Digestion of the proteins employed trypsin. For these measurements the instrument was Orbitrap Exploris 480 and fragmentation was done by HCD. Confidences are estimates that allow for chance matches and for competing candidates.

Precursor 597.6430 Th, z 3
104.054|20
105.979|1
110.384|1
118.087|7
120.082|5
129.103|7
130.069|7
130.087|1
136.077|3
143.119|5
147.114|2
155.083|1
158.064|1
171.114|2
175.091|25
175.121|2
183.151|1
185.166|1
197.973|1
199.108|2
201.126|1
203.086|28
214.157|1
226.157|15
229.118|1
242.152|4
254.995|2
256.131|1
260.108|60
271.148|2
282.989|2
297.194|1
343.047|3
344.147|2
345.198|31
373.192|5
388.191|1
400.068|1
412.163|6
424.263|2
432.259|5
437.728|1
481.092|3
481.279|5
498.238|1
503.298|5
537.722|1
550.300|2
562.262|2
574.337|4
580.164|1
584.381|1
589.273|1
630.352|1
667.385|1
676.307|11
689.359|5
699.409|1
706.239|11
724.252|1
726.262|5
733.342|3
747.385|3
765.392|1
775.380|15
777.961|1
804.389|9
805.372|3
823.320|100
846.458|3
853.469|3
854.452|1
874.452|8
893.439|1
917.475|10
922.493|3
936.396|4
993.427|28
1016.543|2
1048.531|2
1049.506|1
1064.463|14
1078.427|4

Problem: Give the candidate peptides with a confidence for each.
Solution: RFEENVVLDDAAGSLR, probability 99%

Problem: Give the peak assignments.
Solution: imm F = 120.082 | y1 = 175.121 | b6++ = 388.191 | y4 = 432.259 | b7++ = 437.728 | y5 = 503.298 | b4 = 562.262 | y6 = 574.337 | b5 = 676.307 | y7 = 689.359 | a6 = 747.385 | b6 = 775.380 | y8 = 804.389 | b7 = 874.452 | y9 = 917.475 | y10 = 1016.543

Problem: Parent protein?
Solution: Adenylate cyclase (C3Y92_11435, A0A4P6HRA0, Solidesulfovibrio carbinolicus), residues 34 to 49.

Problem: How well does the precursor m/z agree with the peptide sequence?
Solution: Error in ppm: +6.3 (calculated m/z 597.6392).

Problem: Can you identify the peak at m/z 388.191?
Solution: The identity of the m/z 388.191 peak is b6++: the first 6 residues (RFEENV), charge 2+.

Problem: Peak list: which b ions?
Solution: b4, b5, b6 and b7.